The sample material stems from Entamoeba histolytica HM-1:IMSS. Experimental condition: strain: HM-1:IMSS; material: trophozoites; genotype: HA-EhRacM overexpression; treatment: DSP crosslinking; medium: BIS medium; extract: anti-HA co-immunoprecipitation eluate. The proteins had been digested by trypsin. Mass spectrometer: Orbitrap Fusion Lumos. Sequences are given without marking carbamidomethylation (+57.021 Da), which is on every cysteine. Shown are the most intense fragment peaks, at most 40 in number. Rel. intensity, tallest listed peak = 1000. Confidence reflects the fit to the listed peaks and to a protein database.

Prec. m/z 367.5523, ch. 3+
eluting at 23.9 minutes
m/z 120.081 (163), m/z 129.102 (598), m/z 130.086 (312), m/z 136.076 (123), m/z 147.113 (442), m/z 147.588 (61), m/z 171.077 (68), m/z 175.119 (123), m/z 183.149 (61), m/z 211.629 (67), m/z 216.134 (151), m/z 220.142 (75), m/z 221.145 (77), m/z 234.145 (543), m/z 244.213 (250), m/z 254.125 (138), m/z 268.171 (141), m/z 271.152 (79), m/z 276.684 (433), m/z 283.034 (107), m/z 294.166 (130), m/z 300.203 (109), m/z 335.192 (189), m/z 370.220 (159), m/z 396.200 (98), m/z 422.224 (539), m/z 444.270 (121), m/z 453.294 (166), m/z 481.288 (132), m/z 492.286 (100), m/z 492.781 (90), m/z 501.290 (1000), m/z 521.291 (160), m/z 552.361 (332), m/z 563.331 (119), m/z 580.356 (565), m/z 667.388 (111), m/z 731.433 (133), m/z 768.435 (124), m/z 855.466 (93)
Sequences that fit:
- VNRPIVSTSK (prob. 0.99)
Theoretical neutral mass: 1099.6350 Da; Explained intensity: 68%; Bonds covered: 8 of 9; Protein: 60S ribosomal protein L18, putative (EHI_079190, C4LXC8); Protein's organism: Entamoeba histolytica; Observed mass: 1099.635 Da
Peak identities:
m/z 120.081 (163) n/a, m/z 129.102 (598) y1-18, m/z 130.086 (312) y1-17, m/z 136.076 (123) n/a, m/z 147.113 (442) y1, m/z 147.588 (61) n/a, m/z 171.077 (68) n/a, m/z 175.119 (123) n/a, m/z 183.149 (61) n/a, m/z 211.629 (67) n/a, m/z 216.134 (151) y2-18, m/z 220.142 (75) n/a, m/z 221.145 (77) n/a, m/z 234.145 (543) y2, m/z 244.213 (250) n/a, m/z 254.125 (138) n/a, m/z 268.171 (141) n/a, m/z 271.152 (79) int(NR), m/z 276.684 (433) n/a, m/z 283.034 (107) n/a, m/z 294.166 (130) n/a, m/z 300.203 (109) n/a, m/z 335.192 (189) y3, m/z 370.220 (159) b3, m/z 396.200 (98) n/a, m/z 422.224 (539) y4, m/z 444.270 (121) y8(2+), m/z 453.294 (166) n/a, m/z 481.288 (132) int(NRPI), m/z 492.286 (100) y9-18(2+), m/z 492.781 (90) y9-17(2+), m/z 501.290 (1000) y9(2+), m/z 521.291 (160) y5, m/z 552.361 (332) a5, m/z 563.331 (119) b5-17, m/z 580.356 (565) b5, m/z 667.388 (111) n/a, m/z 731.433 (133) y7, m/z 768.435 (124) n/a, m/z 855.466 (93) n/a